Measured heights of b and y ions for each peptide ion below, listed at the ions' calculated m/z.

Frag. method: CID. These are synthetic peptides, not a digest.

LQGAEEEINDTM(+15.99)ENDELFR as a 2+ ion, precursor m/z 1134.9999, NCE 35
* (322.1874,25) <y(2)>
* (370.2085,25) <b(4)>
* (435.2714,102) <y(3)>
* (499.2511,43) <b(5)>
* (564.3140,156) <y(4)>
* (585.7584,3) <y(9)++>
* (628.2937,60) <b(6)>
* (643.2719,1) <y(10)++>
* (679.3409,106) <y(5)>
* (700.2933,7) <y(11)++>
* (756.8354,4) <y(12)++>
* (757.3363,117) <b(7)>
* (793.3839,234) <y(6)>
* (821.3567,6) <y(13)++>
* (870.4203,230) <b(8)>
* (922.4265,268) <y(7)>
* (950.3993,28) <y(15)++>
* (984.4633,103) <b(9)>
* (1014.4286,234) <y(17)++>
* (1069.4619,270) <y(8)>
* (1078.4579,57) <y(18)++>
* (1099.4902,277) <b(10)>
* (1170.5095,394) <y(9)>
* (1200.5378,54) <b(11)>
* (1285.5365,362) <y(10)>
* (1347.5732,53) <b(12)>
* (1399.5795,999) <y(11)>
* (1476.6158,64) <b(13)>
* (1512.6635,396) <y(12)>
* (1590.6588,49) <b(14)>
* (1641.7061,206) <y(13)>
* (1705.6858,61) <b(15)>
* (1770.7487,126) <y(14)>
* (1834.7284,46) <b(16)>
* (1899.7913,59) <y(15)>
* (1947.8124,51) <b(17)>
* (1970.8284,6) <y(16)>

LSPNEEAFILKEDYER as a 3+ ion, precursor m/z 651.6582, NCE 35
* (201.1234,29) <b(2)>
* (291.6295,1) <y(4)++>
* (298.1761,1) <b(3)>
* (304.1616,1) <y(2)>
* (356.1508,1) <y(5)++>
* (412.2191,3) <b(4)>
* (420.1983,5) <y(6)++>
* (467.2249,11) <y(3)>
* (476.7404,5) <y(7)++>
* (533.2824,3) <y(8)++>
* (541.2617,7) <b(5)>
* (582.2518,3) <y(4)>
* (606.8166,11) <y(9)++>
* (621.8401,1) <b(11)++>
* (642.3351,20) <y(10)++>
* (670.3043,1) <b(6)>
* (706.8564,35) <y(11)++>
* (711.2944,11) <y(5)>
* (741.3414,1) <b(7)>
* (743.8748,5) <b(13)++>
* (771.3777,29) <y(12)++>
* (825.4065,1) <b(14)++>
* (828.3992,43) <y(13)++>
* (839.3893,5) <y(6)>
* (876.9256,999) <y(14)++>
* (888.4098,1) <b(8)>
* (889.9278,1) <b(15)++>
* (920.4416,75) <y(15)++>
* (952.4734,3) <y(7)>
* (1001.4938,2) <b(9)>
* (1065.5575,1) <y(8)>
* (1114.5779,2) <b(10)>
* (1212.6259,1) <y(9)>
* (1283.6631,1) <y(10)>

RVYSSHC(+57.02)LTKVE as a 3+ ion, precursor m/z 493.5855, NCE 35
* (148.0604,335) <y(1)>
* (188.1155,13) <y(3)++>
* (210.1237,19) <b(3)++>
* (247.1288,191) <y(2)>
* (256.1768,17) <b(2)>
* (295.1814,37) <y(5)++>
* (297.1557,13) <b(5)++>
* (365.6852,355) <b(6)++>
* (375.1967,187) <y(6)++>
* (375.2238,187) <y(3)>
* (419.2401,53) <b(3)>
* (443.7262,330) <y(7)++>
* (445.7005,650) <b(7)++>
* (476.2715,999) <y(4)>
* (487.2422,217) <y(8)++>
* (502.2426,174) <b(8)++>
* (506.2722,49) <b(4)>
* (530.7582,135) <y(9)++>
* (552.7664,236) <b(9)++>
* (589.3555,369) <y(5)>
* (593.3042,476) <b(5)>
* (612.2899,41) <y(10)++>
* (616.8138,566) <b(10)++>
* (661.8241,55) <y(11)++>
* (666.3481,841) <b(11)++>
* (730.3631,291) <b(6)>
* (749.3862,401) <y(6)>
* (886.4451,11) <y(7)>
* (890.3937,16) <b(7)>
* (973.4772,3) <y(8)>
* (1003.4778,23) <b(8)>
* (1060.5092,3) <y(9)>
* (1104.5255,23) <b(9)>
* (1223.5725,3) <y(10)>